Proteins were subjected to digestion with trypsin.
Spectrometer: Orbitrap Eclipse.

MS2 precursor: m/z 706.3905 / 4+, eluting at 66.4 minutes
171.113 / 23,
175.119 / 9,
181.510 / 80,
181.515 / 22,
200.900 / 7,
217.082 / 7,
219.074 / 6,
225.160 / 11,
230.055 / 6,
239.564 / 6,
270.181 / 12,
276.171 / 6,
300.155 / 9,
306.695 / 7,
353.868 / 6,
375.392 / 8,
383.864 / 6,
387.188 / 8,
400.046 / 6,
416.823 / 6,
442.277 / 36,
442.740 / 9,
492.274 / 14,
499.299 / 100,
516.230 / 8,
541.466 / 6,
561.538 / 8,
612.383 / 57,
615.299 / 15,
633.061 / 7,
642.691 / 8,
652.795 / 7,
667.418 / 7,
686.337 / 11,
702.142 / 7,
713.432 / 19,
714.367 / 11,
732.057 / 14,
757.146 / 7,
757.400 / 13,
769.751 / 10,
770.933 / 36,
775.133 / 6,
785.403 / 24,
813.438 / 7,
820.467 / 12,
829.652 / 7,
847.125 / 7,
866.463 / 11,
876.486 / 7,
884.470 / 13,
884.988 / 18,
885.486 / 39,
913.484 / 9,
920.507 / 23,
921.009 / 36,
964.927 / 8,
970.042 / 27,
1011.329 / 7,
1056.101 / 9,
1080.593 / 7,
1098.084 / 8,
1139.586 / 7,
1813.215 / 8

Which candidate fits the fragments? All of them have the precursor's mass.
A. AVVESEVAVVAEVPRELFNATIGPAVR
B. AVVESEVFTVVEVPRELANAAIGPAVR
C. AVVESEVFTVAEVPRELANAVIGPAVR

Candidate A: AVVESEVAVVAEVPRELFNATIGPAVR.

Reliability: confident
Peak assignments:
mz,ion
171.113,b2
175.119,y1
217.082,int. ES
270.181,b3
300.155,int. EVA
306.695,y6^2+
387.188,int. SEVA
442.277,y4
499.299,y5
612.383,y6
615.299,b6
713.432,y7
714.367,b7
757.400,int. PRELFN
770.933,y14^2+
785.403,b8
820.467,y15^2+
866.463,b9-H2O
884.470,b9
884.988,y16^2+
920.507,y17^2+
921.009,y17^2+ isotope
970.042,y18^2+